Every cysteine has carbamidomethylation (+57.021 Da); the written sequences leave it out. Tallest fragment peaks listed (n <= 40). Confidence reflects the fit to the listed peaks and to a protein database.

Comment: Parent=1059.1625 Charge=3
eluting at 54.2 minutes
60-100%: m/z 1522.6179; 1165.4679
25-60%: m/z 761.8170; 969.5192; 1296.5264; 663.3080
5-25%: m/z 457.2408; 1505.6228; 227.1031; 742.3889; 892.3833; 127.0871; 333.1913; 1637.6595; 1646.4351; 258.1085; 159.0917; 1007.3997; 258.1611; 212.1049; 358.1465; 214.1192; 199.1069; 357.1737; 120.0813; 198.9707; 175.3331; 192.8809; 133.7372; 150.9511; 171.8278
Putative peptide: VWSGVNVAGVSLQELNPEMGTDNDSENWK
Reliability: good, 90%
Molecular formula: C136H207N37O49S | Share of listed intensity explained: 77% | Taxon: Homo sapiens | Observed mass: 3174.466 Da | Order taken from the database: V1-V7, A8-V10, S11-N16, P17-E18, G20-T21, N23-D24, S25-N27, W28-K29
Ions assigned: {"159.0917": "imm. W", "199.1069": "int. PE-CO", "212.1049": "int. NP", "214.1192": "int. VN", "227.1031": "int. PE", "258.1085": "int. QE", "258.1611": "a2", "333.1913": "y2", "358.1465": "int. PEM", "663.3080": "y5", "742.3889": "b7", "761.8170": "y13 2+", "892.3833": "y7", "969.5192": "b10", "1007.3997": "y8", "1165.4679": "y10", "1296.5264": "y11", "1522.6179": "y13"}

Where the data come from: The sample derives from Homo sapiens. Fragmentation: HCD.